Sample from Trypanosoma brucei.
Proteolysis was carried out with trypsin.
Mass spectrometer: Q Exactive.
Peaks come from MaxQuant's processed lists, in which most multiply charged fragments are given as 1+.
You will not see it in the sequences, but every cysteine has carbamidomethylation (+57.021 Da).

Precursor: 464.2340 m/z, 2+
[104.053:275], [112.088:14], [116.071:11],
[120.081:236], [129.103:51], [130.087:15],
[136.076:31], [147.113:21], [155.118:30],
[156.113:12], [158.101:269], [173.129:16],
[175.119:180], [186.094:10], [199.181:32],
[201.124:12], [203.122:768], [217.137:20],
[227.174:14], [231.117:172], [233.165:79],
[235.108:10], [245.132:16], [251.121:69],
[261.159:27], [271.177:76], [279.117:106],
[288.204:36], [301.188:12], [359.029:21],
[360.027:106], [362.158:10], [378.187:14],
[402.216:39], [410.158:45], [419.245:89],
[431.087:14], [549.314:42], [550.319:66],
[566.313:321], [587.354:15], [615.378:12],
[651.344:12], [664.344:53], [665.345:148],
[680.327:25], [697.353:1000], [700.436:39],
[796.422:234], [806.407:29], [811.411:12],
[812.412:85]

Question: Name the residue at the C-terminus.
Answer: It is arginine (R).

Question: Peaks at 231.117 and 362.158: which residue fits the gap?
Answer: A residue mass of 131.040, that of methionine (M), matches the observed gap of 131.041.

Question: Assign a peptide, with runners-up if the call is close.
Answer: {"MVMFMLR": "very strong, 99%"}

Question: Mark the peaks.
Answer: 104.053 = Imm-M | 112.088 = Imm-R-NH3 | 120.081 = Imm-F | 175.119 = y1 | 203.122 = a2 | 217.137 = internal ML-CO | 231.117 = b2 | 245.132 = internal ML | 251.121 = internal MF-CO | 271.177 = y2-NH3 | 279.117 = internal MF | 288.204 = y2 | 362.158 = b3 | 378.187 = internal VMF | 402.216 = y3-NH3 | 410.158 = internal MFM | 419.245 = y3 | 566.313 = y4 | 680.327 = y5-NH3 | 697.353 = y5 | 796.422 = y6

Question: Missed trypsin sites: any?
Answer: Missed cleavages: none.